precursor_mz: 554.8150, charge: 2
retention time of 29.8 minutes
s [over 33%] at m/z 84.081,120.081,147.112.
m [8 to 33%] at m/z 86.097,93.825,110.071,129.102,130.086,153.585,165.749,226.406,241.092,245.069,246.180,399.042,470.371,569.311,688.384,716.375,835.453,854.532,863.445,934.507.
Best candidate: RAQAAAFFVK
Probability: 90%
Modified residues: none; Mass error: -3.1 ppm; Bond coverage: 4 of 9; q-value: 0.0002; Residues whose order the peaks leave open: R1-A6
Ions assigned: y_1 +K 147.11, y_2 +V 246.18, b_6 569.31, b_7 +F 716.38, b_8 +F 863.45, y_1-H2O 129.10, y_1-NH3 130.09, a_7 688.38, a_8 835.45, imm K-NH3 84.08, imm F 120.08

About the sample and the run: In terms of species, the sample is from Nitrospira moscoviensis. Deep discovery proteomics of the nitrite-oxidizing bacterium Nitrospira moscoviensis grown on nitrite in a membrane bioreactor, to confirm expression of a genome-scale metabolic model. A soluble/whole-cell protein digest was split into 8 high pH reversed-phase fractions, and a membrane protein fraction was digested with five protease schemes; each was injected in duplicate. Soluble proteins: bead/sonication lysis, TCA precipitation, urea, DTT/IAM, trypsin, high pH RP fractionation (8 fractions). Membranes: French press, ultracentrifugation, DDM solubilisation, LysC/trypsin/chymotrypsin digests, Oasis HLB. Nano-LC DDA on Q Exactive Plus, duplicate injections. Recorded for this sample: run type: fraction series; strain: M-1; genome: NZ_CP011801.1; material: cells; medium: NOB mineral salts medium with nitrite; setting: membrane bioreactor, steady state; extract: soluble protein fraction, high pH reversed-phase fractionated; fraction: high pH fraction 6. The sample was digested using trypsin.